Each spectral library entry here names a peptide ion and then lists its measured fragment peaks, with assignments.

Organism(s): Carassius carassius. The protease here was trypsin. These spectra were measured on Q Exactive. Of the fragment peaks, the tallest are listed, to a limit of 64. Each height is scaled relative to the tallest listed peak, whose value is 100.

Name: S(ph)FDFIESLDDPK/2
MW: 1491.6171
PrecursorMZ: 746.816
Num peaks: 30
157.7749 8
162.5863 24
162.5974 7
186.0902 8
189.1023 11
205.3229 9
210.9543 9
221.5165 9
238.9468 11
244.1660 82 y2
314.1136 15
315.0718 12 b2
330.8361 12
332.1232 98 b3-H3PO4
369.7802 14
372.7369 10
374.7332 13
418.7381 13
428.6994 17
430.0990 22 b3
451.1937 15
479.1912 24 b4-H3PO4
546.8893 14
560.2219 17
650.3778 60
674.3330 51 y6
803.3890 100 y7
836.2108 20
916.4623 62 y8
1063.5240 72 y9
How sure: confident